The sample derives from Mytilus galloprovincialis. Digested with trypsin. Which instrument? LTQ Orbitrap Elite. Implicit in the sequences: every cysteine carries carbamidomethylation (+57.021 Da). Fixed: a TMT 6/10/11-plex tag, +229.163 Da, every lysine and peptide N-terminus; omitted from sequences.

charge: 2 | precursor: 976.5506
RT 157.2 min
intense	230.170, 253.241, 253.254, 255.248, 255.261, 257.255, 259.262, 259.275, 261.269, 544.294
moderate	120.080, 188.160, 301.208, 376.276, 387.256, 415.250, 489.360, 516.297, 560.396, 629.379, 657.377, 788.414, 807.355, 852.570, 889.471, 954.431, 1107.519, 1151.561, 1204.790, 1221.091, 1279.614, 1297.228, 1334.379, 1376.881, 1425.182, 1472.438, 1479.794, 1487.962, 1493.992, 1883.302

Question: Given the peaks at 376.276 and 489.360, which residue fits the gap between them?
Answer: Delta = 113.084; match: leucine or isoleucine (L/I) (residue mass 113.084).

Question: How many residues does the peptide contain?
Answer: Residues: 14.

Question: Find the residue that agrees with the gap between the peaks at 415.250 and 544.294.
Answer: They sit 129.044 apart, and that matches glutamate (E) (residue mass 129.043).

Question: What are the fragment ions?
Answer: 376.276: y1, 489.360: y2, 560.396: y3, 301.208: b1, 415.250: b3, 544.294: b4, 657.377: b5, 788.414: b6, 889.471: b7, 1151.561: b9, 1279.614: b10, 387.256: a3, 516.297: a4, 629.379: a5, 120.080: imm(F), 230.170: whole tag

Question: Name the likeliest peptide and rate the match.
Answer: AGGEIMTFDQLALK (99%)

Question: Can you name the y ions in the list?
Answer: y1, y2 and y3.